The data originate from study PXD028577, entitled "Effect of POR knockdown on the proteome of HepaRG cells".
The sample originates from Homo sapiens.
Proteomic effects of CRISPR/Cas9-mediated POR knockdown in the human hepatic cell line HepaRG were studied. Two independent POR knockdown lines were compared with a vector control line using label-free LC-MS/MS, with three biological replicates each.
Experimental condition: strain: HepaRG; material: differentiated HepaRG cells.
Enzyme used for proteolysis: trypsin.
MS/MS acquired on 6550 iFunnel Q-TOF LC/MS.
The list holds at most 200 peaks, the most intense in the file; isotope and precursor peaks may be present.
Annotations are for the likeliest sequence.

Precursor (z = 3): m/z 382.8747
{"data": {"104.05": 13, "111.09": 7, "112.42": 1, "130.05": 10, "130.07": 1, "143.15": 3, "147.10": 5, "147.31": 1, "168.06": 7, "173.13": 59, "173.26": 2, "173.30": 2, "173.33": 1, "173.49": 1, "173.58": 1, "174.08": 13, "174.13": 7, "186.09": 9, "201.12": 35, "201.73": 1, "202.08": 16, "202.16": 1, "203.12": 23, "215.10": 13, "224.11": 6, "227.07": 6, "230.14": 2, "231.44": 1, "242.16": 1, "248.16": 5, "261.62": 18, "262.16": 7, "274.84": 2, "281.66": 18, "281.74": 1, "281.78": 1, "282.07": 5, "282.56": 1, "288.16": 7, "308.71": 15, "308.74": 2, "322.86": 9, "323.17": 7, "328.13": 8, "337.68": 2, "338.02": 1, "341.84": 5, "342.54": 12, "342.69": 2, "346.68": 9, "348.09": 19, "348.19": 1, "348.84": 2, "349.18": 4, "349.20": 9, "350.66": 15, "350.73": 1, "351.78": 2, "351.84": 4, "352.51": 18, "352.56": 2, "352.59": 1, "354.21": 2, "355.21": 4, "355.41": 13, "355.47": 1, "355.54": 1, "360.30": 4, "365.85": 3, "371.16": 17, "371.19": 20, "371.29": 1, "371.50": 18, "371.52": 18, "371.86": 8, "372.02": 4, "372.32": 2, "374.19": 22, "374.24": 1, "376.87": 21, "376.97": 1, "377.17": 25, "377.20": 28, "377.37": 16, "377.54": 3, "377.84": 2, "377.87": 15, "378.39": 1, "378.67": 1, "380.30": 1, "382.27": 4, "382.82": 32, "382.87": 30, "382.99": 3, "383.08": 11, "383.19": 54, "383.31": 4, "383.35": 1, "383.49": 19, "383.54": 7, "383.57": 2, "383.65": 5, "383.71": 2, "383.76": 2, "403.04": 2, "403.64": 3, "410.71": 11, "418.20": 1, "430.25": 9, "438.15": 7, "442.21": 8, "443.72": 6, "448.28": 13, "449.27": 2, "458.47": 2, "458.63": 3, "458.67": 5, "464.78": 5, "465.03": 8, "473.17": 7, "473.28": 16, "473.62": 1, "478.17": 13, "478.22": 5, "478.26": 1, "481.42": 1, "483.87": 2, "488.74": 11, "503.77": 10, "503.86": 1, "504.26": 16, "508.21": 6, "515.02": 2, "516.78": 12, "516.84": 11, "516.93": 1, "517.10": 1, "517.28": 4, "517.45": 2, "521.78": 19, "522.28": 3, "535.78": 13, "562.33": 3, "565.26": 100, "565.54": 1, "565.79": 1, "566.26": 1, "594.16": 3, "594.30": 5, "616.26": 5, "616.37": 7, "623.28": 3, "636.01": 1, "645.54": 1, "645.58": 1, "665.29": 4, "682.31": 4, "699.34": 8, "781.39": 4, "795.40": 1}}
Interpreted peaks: 248.16 is y2 | 349.20 is y3 | 448.28 is y4 | 616.37 is y6 | 473.28 is y9 2+ | 516.78 is y10 2+ | 202.08 is b2 | 699.34 is b7 | 682.31 is b7-NH3 | 781.39 is b8-NH3 | 174.08 is a2 | 376.87 is prec-H2O 3+ | 377.20 is prec-NH3 3+ | 382.87 is prec 3+
Best hit: NSSNKPAVTTK (0.99)
Modified residues: none
Error: -1.5 ppm
Matched intensity: 15%
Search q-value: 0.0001
From protein: Nucleolar and coiled-body phosphoprotein 1 (NOLC1, Q14978)
Protein positions: 386-396
Organism: Homo sapiens
Measured neutral mass: 1145.602 Da
Order taken from the database: S3-K5, P6-A7, T10-K11